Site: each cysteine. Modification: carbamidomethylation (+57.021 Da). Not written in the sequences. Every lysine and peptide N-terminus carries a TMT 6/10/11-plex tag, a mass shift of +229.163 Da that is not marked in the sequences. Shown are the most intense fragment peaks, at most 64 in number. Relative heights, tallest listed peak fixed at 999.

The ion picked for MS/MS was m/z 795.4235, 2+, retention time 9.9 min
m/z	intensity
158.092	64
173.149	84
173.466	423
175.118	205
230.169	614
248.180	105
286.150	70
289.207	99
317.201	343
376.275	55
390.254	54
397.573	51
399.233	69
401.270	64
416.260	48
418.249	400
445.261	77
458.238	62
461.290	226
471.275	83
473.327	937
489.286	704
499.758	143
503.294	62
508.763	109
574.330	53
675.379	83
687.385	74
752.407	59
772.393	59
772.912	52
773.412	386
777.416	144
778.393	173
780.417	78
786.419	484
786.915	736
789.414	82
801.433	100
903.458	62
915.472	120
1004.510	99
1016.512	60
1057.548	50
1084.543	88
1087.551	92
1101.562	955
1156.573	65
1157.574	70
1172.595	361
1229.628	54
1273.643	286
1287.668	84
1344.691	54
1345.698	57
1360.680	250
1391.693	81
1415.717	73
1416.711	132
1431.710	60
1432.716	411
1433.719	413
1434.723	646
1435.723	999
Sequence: STAPTNNTASLGAR - 0.99
Theoretical neutral mass: 1588.8372 Da; Precursor error: -3.0 ppm; Share of listed intensity explained: 54%; Backbone bonds with an ion: 13 of 13; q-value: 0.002; From protein: RNA binding protein (CTHT_0014120, G0S1M4); Residues: 459-472; Organism: Chaetomium thermophilum
Assigned peaks: [(1101.562, "y11"), (786.915, "prec-NH3^2"), (489.286, "b3"), (230.169, "cleaved tag"), (786.419, "prec-H2O^2"), (418.249, "b2"), (1172.595, "y12"), (317.201, "b1"), (1273.643, "y13"), (461.290, "a3"), (175.118, "y1"), (915.472, "b7"), (801.433, "b6"), (289.207, "a1"), (1004.510, "y10"), (1087.551, "b9"), (1084.543, "y11-NH3"), (1287.668, "b11"), (471.275, "b3-H2O"), (675.379, "y7"), (789.414, "y8"), (687.385, "b5"), (1415.717, "b13"), (286.150, "y3-NH3"), (1157.574, "b10-H2O M+1"), (399.233, "y4-NH3"), (1156.573, "b10-H2O"), (158.092, "y1-NH3"), (503.294, "y5"), (903.458, "y9"), (1016.512, "b8"), (772.393, "y8-NH3"), (1345.698, "b12 M+1"), (390.254, "a2"), (1344.691, "b12"), (574.330, "y6"), (416.260, "y4")]

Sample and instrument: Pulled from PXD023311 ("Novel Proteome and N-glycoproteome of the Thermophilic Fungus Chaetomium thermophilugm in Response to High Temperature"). Species: Thermochaetoides thermophila. Experimental condition: strain: CGMCC 3.17990; material: mycelium; medium: CCM medium; time: 3 days growth; temperature: 30, 50 and 55 °C mixed in one TMT set; fraction: 10. Digestion was done with trypsin. Note that the data were acquired on Q Exactive Plus with HCD fragmentation.